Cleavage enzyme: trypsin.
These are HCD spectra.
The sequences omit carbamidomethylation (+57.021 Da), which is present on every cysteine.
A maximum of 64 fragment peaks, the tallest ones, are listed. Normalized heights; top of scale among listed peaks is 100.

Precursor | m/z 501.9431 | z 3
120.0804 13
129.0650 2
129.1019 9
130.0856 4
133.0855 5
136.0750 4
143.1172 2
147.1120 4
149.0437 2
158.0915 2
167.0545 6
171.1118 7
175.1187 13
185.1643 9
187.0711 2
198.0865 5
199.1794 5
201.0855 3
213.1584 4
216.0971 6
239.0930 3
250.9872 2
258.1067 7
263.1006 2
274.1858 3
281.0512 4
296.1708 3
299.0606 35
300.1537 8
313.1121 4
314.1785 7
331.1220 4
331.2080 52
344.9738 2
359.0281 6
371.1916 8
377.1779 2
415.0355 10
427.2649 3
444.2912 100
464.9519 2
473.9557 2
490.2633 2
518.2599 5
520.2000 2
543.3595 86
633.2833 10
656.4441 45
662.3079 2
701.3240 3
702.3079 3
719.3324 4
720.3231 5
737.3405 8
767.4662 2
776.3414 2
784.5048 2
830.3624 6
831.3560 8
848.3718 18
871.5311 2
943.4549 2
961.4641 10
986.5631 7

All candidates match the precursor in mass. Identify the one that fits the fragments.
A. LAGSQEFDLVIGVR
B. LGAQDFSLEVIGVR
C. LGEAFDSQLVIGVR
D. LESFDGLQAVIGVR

Which one? C, LGEAFDSQLVIGVR.

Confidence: 0.99
Ions assigned:
120.08: imm(F)
143.12: a2
158.09: y1-NH3
171.11: b2
175.12: y1
185.16: LV-CO internal
187.07: GE internal
198.09: SQ-H2O internal
201.09: EA internal
213.16: LV internal
216.10: SQ internal
258.11: GEA internal
263.10: FD internal
274.19: y2
300.15: b3
313.11: DSQ-H2O internal
314.18: y3-NH3
331.12: DSQ internal
331.21: y3
371.19: b4
427.26: y4-NH3
444.29: y4
490.26: a5
518.26: b5
543.36: y5
633.28: b6
656.44: y6
702.31: b7-H2O
720.32: b7
767.47: y7-NH3
784.50: y7
830.36: b8-H2O
831.36: b8-NH3
848.37: b8
871.53: y8
943.45: b9-H2O
961.46: b9
986.56: y9